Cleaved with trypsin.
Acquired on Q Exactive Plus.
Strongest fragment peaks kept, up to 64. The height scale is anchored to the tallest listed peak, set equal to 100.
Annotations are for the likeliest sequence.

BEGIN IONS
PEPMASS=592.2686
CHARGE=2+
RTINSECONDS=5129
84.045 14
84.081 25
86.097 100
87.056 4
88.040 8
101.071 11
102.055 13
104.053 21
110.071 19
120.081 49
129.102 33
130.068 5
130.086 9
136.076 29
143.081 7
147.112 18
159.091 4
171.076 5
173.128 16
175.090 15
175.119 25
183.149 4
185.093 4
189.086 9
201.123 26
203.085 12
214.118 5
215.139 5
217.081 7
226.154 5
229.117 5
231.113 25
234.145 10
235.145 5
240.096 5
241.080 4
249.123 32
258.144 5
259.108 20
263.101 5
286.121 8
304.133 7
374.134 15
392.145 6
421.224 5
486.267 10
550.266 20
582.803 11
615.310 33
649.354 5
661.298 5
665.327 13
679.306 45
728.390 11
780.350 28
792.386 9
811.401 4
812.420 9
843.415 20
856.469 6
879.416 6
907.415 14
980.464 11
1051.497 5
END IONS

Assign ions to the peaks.
E-H2O immonium	84.045
L/I immonium	86.097
D immonium	88.040
a1	102.055
M immonium	104.053
F immonium	120.081
y1	175.119
internal-DI-CO	201.123
internal-DI	229.117
a2	249.123
b2-H2O	259.108
internal-FD	263.101
b3-H2O	374.134
b3	392.145
y3	421.224
y4-CH4SO	486.267
y4	550.266
y5-CH4SO	615.310
y5-H2O	661.298
y5	679.306
y6-CH4SO	728.390
y6	792.386
y7-CH4SO	843.415
y7	907.415

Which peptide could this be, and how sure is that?
EFDIEEM(ox)VR
Confidence: 99%

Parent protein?
Flavin-containing monooxygenase FMO GS-OX-like 2 (At1g12200, Q9FWW9), residues 124 to 132; number of other genes with the same peptide: 1.

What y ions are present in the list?
y1, y3, y4, y5, y6 and y7.